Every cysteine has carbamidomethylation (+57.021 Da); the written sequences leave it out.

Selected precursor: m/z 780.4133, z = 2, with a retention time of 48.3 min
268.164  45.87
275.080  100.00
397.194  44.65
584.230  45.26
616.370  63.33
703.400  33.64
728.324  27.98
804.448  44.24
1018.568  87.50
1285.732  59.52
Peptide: NCPAVTLTSPAK[+72.0211]TK - very low, 35%
Peak labels: 268.16 [internal PAV] | 275.08 [b2] | 616.37 [y5] | 703.40 [y6] | 804.45 [y7] | 1018.57 [y9] | 1285.73 [y12]

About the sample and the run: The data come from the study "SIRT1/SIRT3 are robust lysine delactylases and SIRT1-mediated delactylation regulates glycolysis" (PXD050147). The biological material was derived from Homo sapiens. Sample details: strain: HepG2; material: cells; health: hepatoblastoma; genotype: SIRT1 knockout; extract: lysine lactylation peptide enrichment (pan anti-Kla). Digestion: trypsin. Spectra were recorded on Q Exactive HF using HCD fragmentation.